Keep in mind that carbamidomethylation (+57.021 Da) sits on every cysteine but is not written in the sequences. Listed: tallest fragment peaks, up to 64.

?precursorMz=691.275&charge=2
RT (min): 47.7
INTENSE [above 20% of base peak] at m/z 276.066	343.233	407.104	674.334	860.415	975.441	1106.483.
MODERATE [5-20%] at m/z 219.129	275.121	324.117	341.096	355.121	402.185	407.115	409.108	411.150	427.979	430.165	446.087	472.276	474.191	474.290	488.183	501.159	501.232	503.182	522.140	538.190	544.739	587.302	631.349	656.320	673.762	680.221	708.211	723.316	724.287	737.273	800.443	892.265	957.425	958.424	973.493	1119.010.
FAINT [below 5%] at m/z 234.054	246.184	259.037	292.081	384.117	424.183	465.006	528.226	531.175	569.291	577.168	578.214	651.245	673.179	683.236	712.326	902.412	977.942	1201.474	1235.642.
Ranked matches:
#1 DCMDWSDEPVK, probability 99%
Monoisotopic mass: 1380.5326 Da; Matched intensity: 65%; Bond coverage: 8 of 10; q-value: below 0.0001; Source protein: Low-density lipoprotein receptor-like (ldlrb, A0A8D0DDB6); Measured neutral mass: 1380.535 Da
Fragment assignments:
* 246.184 = y2
* 276.066 = b2
* 343.233 = y3
* 407.104 = b3
* 472.276 = y4
* 544.739 = y9-H2O++
* 569.291 = y5-H2O
* 587.302 = y5
* 656.320 = y6-H2O
* 674.334 = y6
* 708.211 = b5
* 860.415 = y7
* 892.265 = b7-H2O
* 957.425 = y8-H2O
* 958.424 = y8-NH3
* 975.441 = y8
* 1106.483 = y9

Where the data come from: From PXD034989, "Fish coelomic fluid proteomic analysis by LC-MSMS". Proteolytic enzyme: trypsin. Analysis was carried out on timsTOF Pro.